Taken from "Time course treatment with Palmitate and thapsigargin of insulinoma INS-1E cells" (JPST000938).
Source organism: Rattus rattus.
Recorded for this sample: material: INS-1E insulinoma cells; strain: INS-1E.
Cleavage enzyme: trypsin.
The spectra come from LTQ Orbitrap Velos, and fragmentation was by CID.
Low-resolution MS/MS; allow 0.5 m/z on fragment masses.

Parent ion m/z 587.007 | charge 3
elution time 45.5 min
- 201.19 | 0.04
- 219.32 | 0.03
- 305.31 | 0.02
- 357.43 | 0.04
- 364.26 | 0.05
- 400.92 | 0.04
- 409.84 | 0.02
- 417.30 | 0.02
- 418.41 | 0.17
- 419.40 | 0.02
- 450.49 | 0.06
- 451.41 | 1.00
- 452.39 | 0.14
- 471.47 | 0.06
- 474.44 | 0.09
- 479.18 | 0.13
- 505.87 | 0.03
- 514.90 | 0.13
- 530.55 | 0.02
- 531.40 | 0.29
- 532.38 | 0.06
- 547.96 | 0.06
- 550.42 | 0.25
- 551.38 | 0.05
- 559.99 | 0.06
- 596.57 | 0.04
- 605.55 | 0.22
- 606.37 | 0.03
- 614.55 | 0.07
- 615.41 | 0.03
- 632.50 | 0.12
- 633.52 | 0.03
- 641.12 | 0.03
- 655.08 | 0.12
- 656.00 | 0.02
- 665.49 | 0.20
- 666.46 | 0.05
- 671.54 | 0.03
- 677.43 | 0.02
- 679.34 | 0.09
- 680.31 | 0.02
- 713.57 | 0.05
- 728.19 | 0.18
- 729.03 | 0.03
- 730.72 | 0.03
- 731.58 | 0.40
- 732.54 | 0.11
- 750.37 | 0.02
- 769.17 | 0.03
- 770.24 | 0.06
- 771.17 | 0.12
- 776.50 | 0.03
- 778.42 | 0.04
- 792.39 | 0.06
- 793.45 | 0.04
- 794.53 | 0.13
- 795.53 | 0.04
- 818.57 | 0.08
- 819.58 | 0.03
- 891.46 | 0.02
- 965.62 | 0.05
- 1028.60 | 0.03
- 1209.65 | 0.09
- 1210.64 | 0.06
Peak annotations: 451.41 y1 +K(itraq8), 550.42 y2 +V, 665.49 y3 +D, 794.53 y4 +E, 471.47 y5^2 +M(ox), 1028.60 y6 +S, 514.90 y6^2, 671.54 y9^2 +ITV, 418.41 b1 +(itraq8)-I, 531.40 b2 +I, 632.50 b3 +T, 731.58 b4 +V, 818.57 b5 +S, 409.84 b5^2, 965.62 b6 +M(ox), 547.96 b7^2 +E, 1209.65 b8 +D, 605.55 b8^2, 655.08 b9^2 +V, 776.50 y4-18, 614.55 b3-18, 713.57 b4-18, 474.44 b6-18^2, 419.40 b1 13C, 452.39 y1 13C, 532.38 b2 13C, 551.38 y2 13C, 615.41 b3-18 13C, 633.52 b3 13C, 666.46 y3 13C, 732.54 b4 13C, 795.53 y4 13C, 819.58 b5 13C, 1210.64 b8 13C
Sequences that fit: {"(itraq8)-IITVSM(ox)EDVK(itraq8)": "firm, 99%"}
Modifications: an iTRAQ 8-plex tag on the N-terminus, oxidation on M6 and an iTRAQ 8-plex tag on K10
Elemental formula: C63[13C]14H135N17[15N]2O24S
Calculated monoisotopic mass: 1758.0058 Da
Explained intensity: 75%
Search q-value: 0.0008
Source protein: tRNA (cytosine(34)-C(5))-methyltransferase (Nsun2, D4A3S8)
Location: 643-652
Measured neutral mass: 1757.999 Da